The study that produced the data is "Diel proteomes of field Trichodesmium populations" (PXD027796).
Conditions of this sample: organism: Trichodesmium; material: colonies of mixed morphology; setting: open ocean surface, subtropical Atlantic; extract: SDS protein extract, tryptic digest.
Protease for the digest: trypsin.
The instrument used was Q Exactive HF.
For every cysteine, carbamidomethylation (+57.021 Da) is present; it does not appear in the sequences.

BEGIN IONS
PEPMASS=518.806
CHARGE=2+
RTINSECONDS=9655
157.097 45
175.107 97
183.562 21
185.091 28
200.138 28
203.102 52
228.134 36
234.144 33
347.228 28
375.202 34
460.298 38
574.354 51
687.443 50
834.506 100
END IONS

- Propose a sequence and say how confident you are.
  TTFLNILSK - 0.99

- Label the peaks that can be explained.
  a2 175.107 | b2-H2O 185.091 | LN-CO internal 200.138 | b2 203.102 | LN internal 228.134 | y2 234.144 | y3 347.228 | FLN internal 375.202 | y5 574.354 | y6 687.443 | y7 834.506

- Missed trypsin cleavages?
  None were missed.

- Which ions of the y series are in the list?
  y2, y3, y5, y6 and y7.